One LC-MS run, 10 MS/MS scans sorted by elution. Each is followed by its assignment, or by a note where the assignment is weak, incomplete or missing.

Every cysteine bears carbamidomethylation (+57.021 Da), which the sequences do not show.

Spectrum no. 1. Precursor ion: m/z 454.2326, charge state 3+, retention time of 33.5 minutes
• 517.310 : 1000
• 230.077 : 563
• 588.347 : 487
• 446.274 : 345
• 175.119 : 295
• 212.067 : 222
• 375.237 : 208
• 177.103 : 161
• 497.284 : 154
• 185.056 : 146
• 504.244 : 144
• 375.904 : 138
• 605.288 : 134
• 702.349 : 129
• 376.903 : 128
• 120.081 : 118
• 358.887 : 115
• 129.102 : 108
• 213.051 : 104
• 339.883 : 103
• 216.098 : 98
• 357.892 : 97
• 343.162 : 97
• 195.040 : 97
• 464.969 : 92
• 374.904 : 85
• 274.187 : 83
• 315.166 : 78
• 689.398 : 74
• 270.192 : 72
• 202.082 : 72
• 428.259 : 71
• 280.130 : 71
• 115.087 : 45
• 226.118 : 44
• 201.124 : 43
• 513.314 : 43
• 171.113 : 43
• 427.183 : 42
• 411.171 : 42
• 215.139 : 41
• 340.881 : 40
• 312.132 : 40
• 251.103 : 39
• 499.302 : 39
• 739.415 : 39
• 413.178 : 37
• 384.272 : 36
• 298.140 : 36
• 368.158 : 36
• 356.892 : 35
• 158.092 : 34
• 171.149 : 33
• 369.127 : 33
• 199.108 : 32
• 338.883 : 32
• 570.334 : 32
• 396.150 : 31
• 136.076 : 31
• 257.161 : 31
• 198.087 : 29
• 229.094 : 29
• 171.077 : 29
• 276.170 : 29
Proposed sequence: DNITNNTAAATVR, secure
Molecular formula: C54H93N19O22
Protein's organism: Homo sapiens
Peaks accounted for: 517.31 -> y5+; 230.08 -> b2+; 588.35 -> y6+; 446.27 -> y4+; 175.12 -> y1+; 212.07 -> b2-H2O+; 375.24 -> y3+; 213.05 -> b2-NH3+; 216.10 -> TN internal; 343.16 -> b3+; 274.19 -> y2+; 315.17 -> a3+; 689.40 -> y7+; 202.08 -> a2+; 428.26 -> y4-H2O+; 201.12 -> TV internal; 427.18 -> b4-NH3+; 215.14 -> IT internal; 499.30 -> y5-H2O+; 158.09 -> y1-NH3+; 570.33 -> y6-H2O+; 257.16 -> y2-NH3+; 198.09 -> TN-H2O internal; 229.09 -> NN internal

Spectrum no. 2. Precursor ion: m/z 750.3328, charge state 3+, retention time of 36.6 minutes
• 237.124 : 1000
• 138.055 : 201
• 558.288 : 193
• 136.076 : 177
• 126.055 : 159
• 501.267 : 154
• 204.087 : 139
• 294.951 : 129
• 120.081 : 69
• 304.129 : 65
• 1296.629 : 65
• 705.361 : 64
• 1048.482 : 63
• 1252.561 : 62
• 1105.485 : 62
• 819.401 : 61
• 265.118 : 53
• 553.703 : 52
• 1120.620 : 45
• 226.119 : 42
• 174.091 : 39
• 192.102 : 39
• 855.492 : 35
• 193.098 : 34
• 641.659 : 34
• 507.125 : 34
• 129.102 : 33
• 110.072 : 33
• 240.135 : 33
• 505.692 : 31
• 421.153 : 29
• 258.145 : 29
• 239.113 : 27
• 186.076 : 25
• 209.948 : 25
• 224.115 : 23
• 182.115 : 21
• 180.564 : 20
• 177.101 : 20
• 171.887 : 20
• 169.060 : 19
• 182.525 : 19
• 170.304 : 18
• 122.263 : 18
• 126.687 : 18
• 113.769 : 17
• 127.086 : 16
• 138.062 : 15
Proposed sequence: TYGQNGHTHFGNDNFGPQEK selected as M+1, probable
Molecular formula: C97H134N30O33
Protein's organism: Homo sapiens
Peaks accounted for: 237.12 -> a2+; 558.29 -> y5+; 136.08 -> Imm-Y; 501.27 -> y4+; 120.08 -> Imm-F; 304.13 -> b3-H2O+; 705.36 -> y6+; 1252.56 -> y11+; 1105.49 -> y10+; 819.40 -> y7+; 265.12 -> b2+; 226.12 -> PQ internal; 129.10 -> y1-H2O+; 110.07 -> Imm-H; 258.15 -> y2-H2O+; 239.11 -> HT internal

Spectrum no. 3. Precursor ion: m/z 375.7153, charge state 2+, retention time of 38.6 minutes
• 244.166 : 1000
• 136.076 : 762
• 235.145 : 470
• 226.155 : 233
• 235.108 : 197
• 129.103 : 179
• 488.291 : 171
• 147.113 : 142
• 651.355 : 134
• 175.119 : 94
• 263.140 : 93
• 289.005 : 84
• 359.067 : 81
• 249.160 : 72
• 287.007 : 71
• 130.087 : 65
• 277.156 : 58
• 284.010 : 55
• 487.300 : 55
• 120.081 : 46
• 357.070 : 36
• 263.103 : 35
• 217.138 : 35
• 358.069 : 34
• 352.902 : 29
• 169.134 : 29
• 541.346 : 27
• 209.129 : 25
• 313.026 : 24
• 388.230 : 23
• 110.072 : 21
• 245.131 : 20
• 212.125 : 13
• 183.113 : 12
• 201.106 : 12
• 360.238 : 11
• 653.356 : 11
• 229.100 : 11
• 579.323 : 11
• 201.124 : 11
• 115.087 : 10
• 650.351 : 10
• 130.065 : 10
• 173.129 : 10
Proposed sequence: VYIMPK, probable
Molecular formula: C36H59N7O8S
Protein's organism: Homo sapiens
Peaks accounted for: 244.17 -> y2+; 136.08 -> Imm-Y; 235.15 -> a2+; 226.16 -> y2-H2O+; 129.10 -> y1-H2O+; 488.29 -> y4+; 147.11 -> y1+; 651.36 -> y5+; 263.14 -> b2+; 249.16 -> YI-CO internal; 130.09 -> y1-NH3+; 277.16 -> YI internal; 245.13 -> b2-H2O+; 201.11 -> MP-CO internal; 229.10 -> MP internal

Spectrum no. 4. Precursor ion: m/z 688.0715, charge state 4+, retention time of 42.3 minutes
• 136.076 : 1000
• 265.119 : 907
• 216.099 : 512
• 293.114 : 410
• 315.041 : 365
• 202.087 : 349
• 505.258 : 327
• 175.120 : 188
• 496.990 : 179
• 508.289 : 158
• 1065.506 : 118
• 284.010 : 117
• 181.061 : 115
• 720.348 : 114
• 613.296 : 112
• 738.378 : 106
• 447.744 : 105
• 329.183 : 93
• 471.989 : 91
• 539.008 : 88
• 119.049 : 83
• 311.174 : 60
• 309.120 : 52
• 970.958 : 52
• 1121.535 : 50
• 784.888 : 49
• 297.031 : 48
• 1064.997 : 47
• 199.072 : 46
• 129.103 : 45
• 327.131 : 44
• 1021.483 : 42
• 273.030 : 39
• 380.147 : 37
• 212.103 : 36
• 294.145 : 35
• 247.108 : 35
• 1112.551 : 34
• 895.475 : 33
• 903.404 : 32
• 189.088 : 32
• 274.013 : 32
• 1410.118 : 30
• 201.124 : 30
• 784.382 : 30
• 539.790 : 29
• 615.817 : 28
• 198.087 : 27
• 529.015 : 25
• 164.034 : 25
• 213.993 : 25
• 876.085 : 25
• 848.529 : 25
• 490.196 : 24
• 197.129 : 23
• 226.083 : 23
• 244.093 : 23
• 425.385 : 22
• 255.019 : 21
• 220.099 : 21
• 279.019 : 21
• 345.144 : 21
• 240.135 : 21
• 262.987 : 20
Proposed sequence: YESQLSTN(deam)EEKVDTDDRTEGYLR, favoured / YESQLSTNEEKVDTDDRTEGYLR selected as M+1, outside chance
The 1 Da shift has two readings: isotope or deamidation.
Protein's organism: Homo sapiens
Peaks accounted for for the leading candidate: 136.08 -> Imm-Y; 265.12 -> a2+; 216.10 -> SQ internal; 293.11 -> b2+; 505.26 -> y8++; 175.12 -> y1+; 508.29 -> y4+; 1065.51 -> y18++ M+1; 720.35 -> y12++; 613.30 -> y10++; 738.38 -> y6+; 447.74 -> y7++; 329.18 -> SQL internal; 311.17 -> SQL-H2O internal; 970.96 -> y16++; 1121.54 -> y19++; 784.89 -> y13++ M+1; 1065.00 -> y18++; 327.13 -> ESQ-H2O internal; 1021.48 -> y17++; 380.15 -> b3+; 189.09 -> ST internal; 201.12 -> LS internal; 784.38 -> y13++; 198.09 -> SQ-H2O internal; 490.20 -> b4-H2O+; 345.14 -> ESQ internal

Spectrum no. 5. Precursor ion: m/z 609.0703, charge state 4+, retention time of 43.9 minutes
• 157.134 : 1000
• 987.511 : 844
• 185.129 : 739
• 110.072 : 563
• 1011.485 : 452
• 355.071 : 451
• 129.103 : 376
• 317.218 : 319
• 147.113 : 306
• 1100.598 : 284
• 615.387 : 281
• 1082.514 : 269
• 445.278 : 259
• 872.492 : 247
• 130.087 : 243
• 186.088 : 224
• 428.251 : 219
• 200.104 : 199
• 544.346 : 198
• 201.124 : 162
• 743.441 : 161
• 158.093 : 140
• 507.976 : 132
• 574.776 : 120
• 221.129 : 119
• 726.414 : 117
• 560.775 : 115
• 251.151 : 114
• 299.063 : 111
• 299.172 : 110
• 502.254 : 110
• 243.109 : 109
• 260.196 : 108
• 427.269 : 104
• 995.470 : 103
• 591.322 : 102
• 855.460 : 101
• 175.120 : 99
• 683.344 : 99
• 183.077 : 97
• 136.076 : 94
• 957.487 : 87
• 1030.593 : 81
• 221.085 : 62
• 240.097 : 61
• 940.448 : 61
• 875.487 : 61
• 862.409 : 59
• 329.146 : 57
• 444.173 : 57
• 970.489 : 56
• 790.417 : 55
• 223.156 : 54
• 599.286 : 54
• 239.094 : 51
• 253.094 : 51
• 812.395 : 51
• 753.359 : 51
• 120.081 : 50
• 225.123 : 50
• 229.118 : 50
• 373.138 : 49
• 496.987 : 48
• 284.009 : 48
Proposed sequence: LAAQENRPVTDHLDEQAVQGLK selected as M+1, probable
Molecular formula: C103H170N32O36
Protein's organism: Homo sapiens
Peaks accounted for: 157.13 -> a2+; 987.51 -> y9+; 185.13 -> b2+; 110.07 -> Imm-H; 129.10 -> y1-H2O+; 317.22 -> y3+; 147.11 -> y1+; 1100.60 -> y10+; 615.39 -> y6+; 445.28 -> y4+; 872.49 -> y8+; 130.09 -> y1-NH3+; 186.09 -> QG internal; 428.25 -> y4-NH3+; 200.10 -> AQ internal; 544.35 -> y5+; 201.12 -> VT internal; 743.44 -> y7+; 158.09 -> QG-CO internal; 726.41 -> y7-NH3+; 251.15 -> HL internal; 299.17 -> QAV internal; 260.20 -> y2+; 427.27 -> y4-H2O+; 855.46 -> y8-NH3+; 329.15 -> AQE internal; 444.17 -> DEQA internal; 970.49 -> y9-NH3+; 223.16 -> HL-CO internal; 253.09 -> DH internal; 229.12 -> LD internal; 373.14 -> DEQ internal

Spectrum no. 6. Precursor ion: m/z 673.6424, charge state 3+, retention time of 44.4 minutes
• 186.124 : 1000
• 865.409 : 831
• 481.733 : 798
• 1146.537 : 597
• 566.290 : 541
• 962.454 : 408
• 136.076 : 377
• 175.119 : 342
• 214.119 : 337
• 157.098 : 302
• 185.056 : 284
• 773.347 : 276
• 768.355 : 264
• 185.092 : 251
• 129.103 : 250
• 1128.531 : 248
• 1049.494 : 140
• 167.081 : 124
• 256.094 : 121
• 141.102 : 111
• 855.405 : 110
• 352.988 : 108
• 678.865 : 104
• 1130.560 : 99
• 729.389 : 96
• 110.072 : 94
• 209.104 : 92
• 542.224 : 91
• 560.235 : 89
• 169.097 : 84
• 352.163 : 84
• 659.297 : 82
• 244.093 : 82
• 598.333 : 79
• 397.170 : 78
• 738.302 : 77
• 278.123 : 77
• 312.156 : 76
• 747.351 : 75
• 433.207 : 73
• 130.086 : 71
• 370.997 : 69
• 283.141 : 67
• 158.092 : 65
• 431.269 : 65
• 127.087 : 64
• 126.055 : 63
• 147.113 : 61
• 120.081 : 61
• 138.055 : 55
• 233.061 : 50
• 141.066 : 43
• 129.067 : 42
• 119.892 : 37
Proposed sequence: NVSAGTQDVPSPPSDYVER selected as M+1, favoured / NVSAGTQ(deam)DVPSPPSDYVER, outside chance
The 1 Da shift has two readings: isotope or deamidation.
Protein's organism: Homo sapiens
Peaks accounted for for the leading candidate: 186.12 -> a2+; 865.41 -> y7+; 481.73 -> y8++; 1146.54 -> y10+; 566.29 -> y4+; 962.45 -> y8+; 136.08 -> Imm-Y; 175.12 -> y1+; 214.12 -> b2+; 157.10 -> PS-CO internal; 773.35 -> b8+; 768.36 -> y6+; 185.09 -> PS internal; 1128.53 -> y10-H2O+; 1049.49 -> y9+; 167.08 -> PS-H2O internal; 560.24 -> PPSDY internal; 244.09 -> QD internal; 397.17 -> PPSD internal; 312.16 -> DVP internal; 433.21 -> y7++; 283.14 -> b3-H2O+; 158.09 -> y1-NH3+; 129.07 -> AG internal

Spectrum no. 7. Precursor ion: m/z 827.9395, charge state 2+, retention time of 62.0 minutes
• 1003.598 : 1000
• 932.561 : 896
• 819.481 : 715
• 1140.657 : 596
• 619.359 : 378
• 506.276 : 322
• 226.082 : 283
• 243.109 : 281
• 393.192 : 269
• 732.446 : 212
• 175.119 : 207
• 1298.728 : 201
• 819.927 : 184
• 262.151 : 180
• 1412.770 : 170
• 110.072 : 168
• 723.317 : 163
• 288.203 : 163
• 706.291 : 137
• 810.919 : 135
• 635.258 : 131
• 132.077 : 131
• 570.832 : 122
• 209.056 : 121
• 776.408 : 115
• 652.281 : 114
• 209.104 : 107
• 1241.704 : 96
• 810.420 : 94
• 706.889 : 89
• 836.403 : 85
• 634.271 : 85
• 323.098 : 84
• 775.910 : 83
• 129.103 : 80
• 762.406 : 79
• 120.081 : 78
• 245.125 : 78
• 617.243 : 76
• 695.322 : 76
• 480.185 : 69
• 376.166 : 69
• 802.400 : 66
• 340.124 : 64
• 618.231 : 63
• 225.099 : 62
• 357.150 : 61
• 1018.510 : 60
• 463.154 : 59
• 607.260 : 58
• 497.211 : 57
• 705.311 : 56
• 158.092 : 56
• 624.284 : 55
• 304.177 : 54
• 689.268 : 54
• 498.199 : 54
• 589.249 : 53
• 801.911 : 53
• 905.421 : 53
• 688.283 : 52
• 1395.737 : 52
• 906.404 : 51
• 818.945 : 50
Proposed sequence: NQNGTHALSILLMSR, secure
Molecular formula: C69H119N23O22S
Protein's organism: Homo sapiens
Peaks accounted for: 1003.60 -> y9+; 932.56 -> y8+; 819.48 -> y7+; 1140.66 -> y10+; 619.36 -> y5+; 506.28 -> y4+; 226.08 -> b2-NH3+; 243.11 -> b2+; 393.19 -> y3+; 732.45 -> y6+; 175.12 -> y1+; 1298.73 -> y12+; 262.15 -> y2+; 1412.77 -> y13+; 110.07 -> Imm-H; 723.32 -> b7+; 706.29 -> b7-NH3+; 635.26 -> b6-NH3+; 570.83 -> y10++; 652.28 -> b6+; 209.10 -> HA internal; 1241.70 -> y11+; 706.89 -> y13++; 836.40 -> b8+; 634.27 -> b6-H2O+; 762.41 -> y14-NH3++; 245.13 -> y2-NH3+; 695.32 -> a7+; 376.17 -> y3-NH3+; 340.12 -> b3-NH3+; 225.10 -> b2-H2O+; 357.15 -> b3+; 1018.51 -> b10-H2O+; 497.21 -> b5-H2O+; 705.31 -> b7-H2O+; 158.09 -> y1-NH3+; 624.28 -> a6+; 498.20 -> b5-NH3+; 905.42 -> b9-H2O+; 1395.74 -> y13-NH3+; 906.40 -> b9-NH3+

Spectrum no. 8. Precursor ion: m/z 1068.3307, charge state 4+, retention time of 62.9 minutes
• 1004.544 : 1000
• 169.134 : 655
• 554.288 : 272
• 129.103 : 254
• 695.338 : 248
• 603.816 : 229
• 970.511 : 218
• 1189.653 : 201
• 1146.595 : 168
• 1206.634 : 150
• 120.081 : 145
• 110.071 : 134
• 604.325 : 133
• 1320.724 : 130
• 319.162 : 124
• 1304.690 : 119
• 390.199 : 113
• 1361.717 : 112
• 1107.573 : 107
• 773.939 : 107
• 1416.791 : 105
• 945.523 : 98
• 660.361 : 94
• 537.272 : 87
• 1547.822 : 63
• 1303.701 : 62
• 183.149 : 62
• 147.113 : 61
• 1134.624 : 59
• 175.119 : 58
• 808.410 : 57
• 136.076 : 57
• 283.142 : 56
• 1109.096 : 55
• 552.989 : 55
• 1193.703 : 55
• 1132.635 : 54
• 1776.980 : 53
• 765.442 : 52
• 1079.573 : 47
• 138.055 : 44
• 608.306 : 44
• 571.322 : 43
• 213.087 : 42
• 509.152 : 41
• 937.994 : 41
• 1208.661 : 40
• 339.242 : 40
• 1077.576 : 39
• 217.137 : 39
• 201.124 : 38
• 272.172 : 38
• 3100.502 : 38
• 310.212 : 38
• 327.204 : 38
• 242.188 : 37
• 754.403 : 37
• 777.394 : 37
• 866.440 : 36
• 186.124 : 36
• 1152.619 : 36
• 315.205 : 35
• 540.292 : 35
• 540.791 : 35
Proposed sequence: (ac)-KGIYSFSFHVIKVYQSQTIQVNLMLNGKPVISAFAGDK, probable
Molecular formula: C198H309N49O54S
Protein's organism: Homo sapiens
Peaks accounted for: 1004.54 -> y10+; 129.10 -> y1-H2O+; 695.34 -> y7+; 1189.65 -> y12+; 120.08 -> Imm-F; 110.07 -> Imm-H; 319.16 -> y3+; 390.20 -> y4+; 1361.72 -> y25++; 1416.79 -> y14+; 537.27 -> y5+; 1547.82 -> y15+; 1303.70 -> y13+; 147.11 -> y1+; 136.08 -> Imm-Y; 1132.64 -> y11+; 608.31 -> y6+; 201.12 -> IS internal; 310.21 -> PVI internal; 327.20 -> VNL internal; 242.19 -> IK internal; 186.12 -> GK internal

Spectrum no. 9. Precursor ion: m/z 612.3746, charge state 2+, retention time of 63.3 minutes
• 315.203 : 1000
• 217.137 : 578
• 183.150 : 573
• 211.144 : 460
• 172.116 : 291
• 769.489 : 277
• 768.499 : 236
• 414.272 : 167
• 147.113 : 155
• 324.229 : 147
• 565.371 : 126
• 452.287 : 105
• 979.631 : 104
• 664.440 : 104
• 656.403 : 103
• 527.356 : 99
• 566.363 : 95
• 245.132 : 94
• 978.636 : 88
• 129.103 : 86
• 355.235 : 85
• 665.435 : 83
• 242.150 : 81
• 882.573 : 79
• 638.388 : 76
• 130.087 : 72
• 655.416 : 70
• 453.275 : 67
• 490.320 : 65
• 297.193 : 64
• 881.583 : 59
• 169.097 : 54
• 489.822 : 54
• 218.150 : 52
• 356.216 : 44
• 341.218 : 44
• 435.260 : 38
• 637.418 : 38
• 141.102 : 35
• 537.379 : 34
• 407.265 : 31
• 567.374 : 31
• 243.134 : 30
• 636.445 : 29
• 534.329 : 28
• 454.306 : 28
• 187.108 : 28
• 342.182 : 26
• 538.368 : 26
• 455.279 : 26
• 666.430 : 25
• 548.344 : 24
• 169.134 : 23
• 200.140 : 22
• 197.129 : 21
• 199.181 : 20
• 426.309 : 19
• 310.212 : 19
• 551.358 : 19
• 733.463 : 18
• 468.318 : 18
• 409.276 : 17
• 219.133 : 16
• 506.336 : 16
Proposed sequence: MLPLLQ(deam)LVPAK, favoured / MLPLLQLVPAK selected as M+1, outside chance
The 1 Da shift has two readings: isotope or deamidation.
Protein's organism: Homo sapiens
Peaks accounted for for the leading candidate: 315.20 -> y3+; 217.14 -> a2+; 183.15 -> LP-CO internal; 211.14 -> LP internal; 769.49 -> y7+; 414.27 -> y4+; 147.11 -> y1+; 324.23 -> LPL internal; 979.63 -> y9+; 656.40 -> y6+; 527.36 -> y5+; 245.13 -> b2+; 129.10 -> y1-H2O+; 882.57 -> y8+; 130.09 -> y1-NH3+; 453.28 -> PLLQ(deam) internal; 490.32 -> y9++; 297.19 -> y3-H2O+; 169.10 -> PA internal; 218.15 -> y2+; 356.22 -> LLQ(deam) internal; 141.10 -> PA-CO internal; 243.13 -> LQ(deam) internal; 342.18 -> b3+; 169.13 -> VP-CO internal; 200.14 -> y2-H2O+; 197.13 -> VP internal; 310.21 -> LVP internal

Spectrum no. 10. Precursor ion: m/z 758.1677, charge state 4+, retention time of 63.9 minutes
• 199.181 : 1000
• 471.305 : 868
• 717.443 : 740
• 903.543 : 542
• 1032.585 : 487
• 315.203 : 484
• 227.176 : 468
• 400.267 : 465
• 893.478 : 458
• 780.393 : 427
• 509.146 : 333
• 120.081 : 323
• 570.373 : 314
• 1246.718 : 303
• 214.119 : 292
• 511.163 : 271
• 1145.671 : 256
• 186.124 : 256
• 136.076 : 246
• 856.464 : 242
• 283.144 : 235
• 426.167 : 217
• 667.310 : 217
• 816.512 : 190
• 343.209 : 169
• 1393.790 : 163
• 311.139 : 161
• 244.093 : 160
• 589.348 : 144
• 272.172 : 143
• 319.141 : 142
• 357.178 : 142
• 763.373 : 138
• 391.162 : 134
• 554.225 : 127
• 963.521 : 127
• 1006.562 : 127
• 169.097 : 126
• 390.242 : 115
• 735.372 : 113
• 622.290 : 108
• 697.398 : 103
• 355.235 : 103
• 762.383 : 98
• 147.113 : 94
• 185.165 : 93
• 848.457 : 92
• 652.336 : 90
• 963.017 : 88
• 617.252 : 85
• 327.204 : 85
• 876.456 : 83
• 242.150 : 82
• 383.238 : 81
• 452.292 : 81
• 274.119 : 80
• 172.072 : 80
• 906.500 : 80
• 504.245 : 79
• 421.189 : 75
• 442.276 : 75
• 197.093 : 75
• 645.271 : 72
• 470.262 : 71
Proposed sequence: IIYFDQILVNVGNFFTLESVFVAPRK, secure
Molecular formula: C146H221N33O37
Protein's organism: Homo sapiens
Peaks accounted for: 199.18 -> a2+; 471.31 -> y4+; 717.44 -> y6+; 903.54 -> y8+; 1032.59 -> y9+; 227.18 -> b2+; 400.27 -> y3+; 893.48 -> b7+; 780.39 -> b6+; 120.08 -> Imm-F; 570.37 -> y5+; 1246.72 -> y11+; 214.12 -> VN internal; 1145.67 -> y10+; 186.12 -> VN-CO internal; 136.08 -> Imm-Y; 856.46 -> y15++; 283.14 -> YF-CO internal; 426.17 -> YFD internal; 816.51 -> y7+; 1393.79 -> y12+; 311.14 -> YF internal; 244.09 -> DQ internal; 319.14 -> GNF internal; 357.18 -> DQI internal; 763.37 -> b6-NH3+; 391.16 -> FDQ internal; 554.23 -> YFDQ internal; 963.52 -> y17++ M+1; 1006.56 -> b8+; 169.10 -> AP internal; 390.24 -> b3+; 697.40 -> y12++; 355.24 -> QIL internal; 762.38 -> b6-H2O+; 147.11 -> y1+; 652.34 -> b5+; 963.02 -> y17++; 327.20 -> LVN internal; 876.46 -> b7-NH3+; 242.15 -> QI internal; 383.24 -> y3-NH3+; 172.07 -> GN internal; 504.25 -> FDQI internal; 470.26 -> DQIL internal

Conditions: The sample was sourced from Homo sapiens. Protein cleavage by trypsin. The peptide ions were fragmented by HCD.